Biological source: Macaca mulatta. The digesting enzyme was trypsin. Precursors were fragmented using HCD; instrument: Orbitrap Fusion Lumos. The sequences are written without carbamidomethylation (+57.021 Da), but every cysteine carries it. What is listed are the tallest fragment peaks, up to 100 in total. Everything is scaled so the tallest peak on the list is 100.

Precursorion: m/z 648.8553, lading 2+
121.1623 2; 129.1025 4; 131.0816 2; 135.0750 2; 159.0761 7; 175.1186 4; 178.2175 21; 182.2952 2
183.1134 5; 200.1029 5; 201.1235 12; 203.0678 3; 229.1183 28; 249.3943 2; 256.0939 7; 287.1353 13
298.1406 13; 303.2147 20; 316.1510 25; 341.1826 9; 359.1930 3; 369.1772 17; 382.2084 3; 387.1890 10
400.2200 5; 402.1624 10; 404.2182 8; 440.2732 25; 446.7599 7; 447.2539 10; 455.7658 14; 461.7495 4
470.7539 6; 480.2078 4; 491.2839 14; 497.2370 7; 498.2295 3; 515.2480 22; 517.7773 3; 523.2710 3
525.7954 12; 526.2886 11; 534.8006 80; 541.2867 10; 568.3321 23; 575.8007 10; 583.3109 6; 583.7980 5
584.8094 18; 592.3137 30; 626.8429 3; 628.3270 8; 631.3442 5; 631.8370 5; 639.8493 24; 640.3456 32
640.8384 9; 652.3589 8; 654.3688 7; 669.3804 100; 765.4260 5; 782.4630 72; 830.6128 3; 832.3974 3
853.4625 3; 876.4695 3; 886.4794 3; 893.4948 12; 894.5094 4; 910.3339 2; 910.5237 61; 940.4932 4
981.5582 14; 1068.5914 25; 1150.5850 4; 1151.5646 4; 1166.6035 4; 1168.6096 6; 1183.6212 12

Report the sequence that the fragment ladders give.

The precursor sits at m/z 648.8553 with charge 2+, so the neutral mass is 1295.696 Da.

Reading the y ions from the C-terminus, with water plus a proton (19.018) as the start:
y2 303.2147: +284.1969 = a gap that could be K + R
y3 440.2732: +137.0585 = H
y4 568.3321: +128.0589 = Q
y5 669.3804: +101.0483 = T
y6 782.4630: +113.0826 = L/I
y7 910.5237: +128.0607 = Q
y8 981.5582: +71.0345 = A
y9 1068.5914: +87.0332 = S
y10 1183.6212: +115.0298 = D
Subtracting the last y ion from MH+: 113.08 = L/I

b series, read from the N-terminus, beginning at a proton (1.007):
b2 229.1183: +228.1110 = a gap that could be D + L/I, or E + V, or M + P
b3 316.1510: +87.0327 = S
b4 387.1890: +71.0380 = A
b5 515.2480: +128.0590 = Q
b6 628.3270: +113.0790 = L/I

Together the steps give LDSAQLTQH<gap 284.1969>, with each open stretch written as its mass. Leu and Ile weigh the same, so both are written L.

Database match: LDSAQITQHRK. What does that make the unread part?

RK accounts for the 284.1969 gap (calc. 284.196).
The peptide's calculated mass is 1295.695 Da.

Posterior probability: 0.99
Ions assigned:
mz,ion
129.1025,y(1)-H2O+
131.0816,int(SA-CO)
159.0761,int(SA)
200.1029,int(AQ)
201.1235,a(2)+
203.0678,int(DS)
229.1183,b(2)+
287.1353,int(SAQ)
298.1406,b(3)-H2O+
303.2147,y(2)+
316.1510,b(3)+
359.1930,a(4)+
369.1772,b(4)-H2O+
387.1890,b(4)+
400.2200,int(SAQI)
402.1624,int(DSAQ)
440.2732,y(3)+
446.7599,y(7)-H2O++
447.2539,y(7)-NH3++
455.7658,y(7)++
491.2839,y(8)++
497.2370,b(5)-H2O+
515.2480,b(5)+
523.2710,int(TQHR)
525.7954,y(9)-H2O++
526.2886,y(9)-NH3++
534.8006,y(9)++
568.3321,y(4)+
575.8007,b(10)++
583.3109,y(10)-H2O++
583.7980,y(10)-NH3++
592.3137,y(10)++
628.3270,b(6)+
639.8493,precursor-H2O++
640.3456,precursor-NH3++
652.3589,y(5)-NH3+
669.3804,y(5)+
782.4630,y(6)+
893.4948,y(7)-NH3+
910.5237,y(7)+
981.5582,y(8)+
1068.5914,y(9)+
1166.6035,y(10)-NH3+
1183.6212,y(10)+